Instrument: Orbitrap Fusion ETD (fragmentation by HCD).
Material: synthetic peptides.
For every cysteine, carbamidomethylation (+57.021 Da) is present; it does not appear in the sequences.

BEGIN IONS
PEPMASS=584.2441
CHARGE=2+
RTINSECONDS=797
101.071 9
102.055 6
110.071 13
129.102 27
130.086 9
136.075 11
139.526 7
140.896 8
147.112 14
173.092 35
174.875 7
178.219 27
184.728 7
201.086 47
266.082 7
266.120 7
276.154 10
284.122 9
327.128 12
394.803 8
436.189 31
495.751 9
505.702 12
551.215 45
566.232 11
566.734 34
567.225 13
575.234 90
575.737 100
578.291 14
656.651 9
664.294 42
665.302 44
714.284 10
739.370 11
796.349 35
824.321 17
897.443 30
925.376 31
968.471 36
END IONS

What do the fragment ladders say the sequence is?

Converting the precursor at m/z 584.2441 (2+) to neutral mass gives 1166.474 Da.

y series, C-terminal end first, starting from the mass of water plus a proton (19.018):
y1 147.112: +128.094 = K
y2 276.154: +129.042 = E
y3 436.189: +160.035 = C(+57.02)
y4 551.215: +115.026 = D
y5 664.294: +113.079 = L/I
y6 824.321: +160.027 = C(+57.02)
y7 925.376: +101.055 = T
From the final y ion to the full peptide (MH+): 242.10 = maybe N + Q; order not shown

These steps get as far as <gap 242.10>TCLDCEK, leaving the gaps open. Read L as L or I.

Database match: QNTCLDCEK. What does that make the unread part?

- QN: calculated 242.102, observed 242.10
The whole peptide comes to 1166.470 Da, against 1166.474 measured.

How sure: almost certain
Interpreted peaks: 101.071 = a1; 102.055 = immonium E; 129.102 = y1-H2O; 130.086 = y1-NH3; 147.112 = y1; 276.154 = y2; 327.128 = b3-NH3; 436.189 = y3; 551.215 = y4; 575.234 = p-H2O^2; 575.737 = p-NH3^2; 664.294 = y5; 714.284 = b6-H2O; 824.321 = y6; 925.376 = y7